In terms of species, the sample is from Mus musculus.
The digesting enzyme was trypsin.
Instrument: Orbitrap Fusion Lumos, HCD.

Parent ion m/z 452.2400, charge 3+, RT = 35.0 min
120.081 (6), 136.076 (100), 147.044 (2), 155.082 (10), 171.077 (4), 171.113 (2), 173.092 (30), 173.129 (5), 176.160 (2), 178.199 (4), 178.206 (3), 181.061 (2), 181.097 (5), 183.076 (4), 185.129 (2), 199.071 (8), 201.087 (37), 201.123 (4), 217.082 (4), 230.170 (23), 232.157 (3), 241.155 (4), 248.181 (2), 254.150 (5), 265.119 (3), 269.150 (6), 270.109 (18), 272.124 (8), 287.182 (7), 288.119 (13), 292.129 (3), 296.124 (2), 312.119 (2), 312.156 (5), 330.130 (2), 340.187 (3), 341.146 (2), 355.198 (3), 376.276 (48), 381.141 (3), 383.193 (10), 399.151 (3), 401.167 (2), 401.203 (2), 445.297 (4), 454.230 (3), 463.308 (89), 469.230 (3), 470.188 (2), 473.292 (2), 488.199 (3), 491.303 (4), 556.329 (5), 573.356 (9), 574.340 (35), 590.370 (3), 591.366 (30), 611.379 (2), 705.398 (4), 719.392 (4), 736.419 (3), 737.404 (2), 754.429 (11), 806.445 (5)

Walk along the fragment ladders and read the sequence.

The precursor at m/z 452.2400 with charge 3+ has a neutral mass of 1353.698 Da.

y ladder as read from the C-terminus, with water plus a proton (19.018) as the base:
y1 376.276: +357.258 = K(+229.16)
y2 463.308: +87.032 = S
y3 591.366: +128.058 = Q
y4 754.429: +163.063 = Y
Between the last y ion and the whole peptide (MH+): 600.28 = an open gap

From the N-terminus, the b series, with one proton (1.007) as its origin:
b2 201.087: +200.080 = a mass that would fit A + E
b3 272.124: +71.037 = A
b4 401.167: +129.043 = E
b5 488.199: +87.032 = S

Between the cleavages of b 488.199 and y 754.429, by the precursor mass: 113.08 = L/I

These singly charged ions give only part of the sequence: <gap 200.080>AESLYQSK[TMT6plex]. L = Leu or Ile.

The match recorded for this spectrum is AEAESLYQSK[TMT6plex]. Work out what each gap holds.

200.080 = AE (calculated 200.080)
The peptide's calculated mass is 1353.698 Da.

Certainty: confident
Ion assignments:
136.08: Y immonium
173.09: a2
173.13: int(SL-CO)
183.08: b2-H2O
199.07: int(ES-H2O)
201.09: b2
201.12: int(SL)
217.08: int(ES)
230.17: tag ion
232.16: y2++
270.11: int(AES-H2O)
272.12: b3
287.18: y3-H2O++
288.12: int(AES)
292.13: int(YQ)
312.12: int(EAE-H2O)
330.13: int(EAE)
376.28: y1
401.17: b4
401.20: int(AESL)
445.30: y2-H2O
463.31: y2
470.19: b5-H2O
488.20: b5
573.36: y3-H2O
574.34: y3-NH3
591.37: y3
736.42: y4-H2O
737.40: y4-NH3
754.43: y4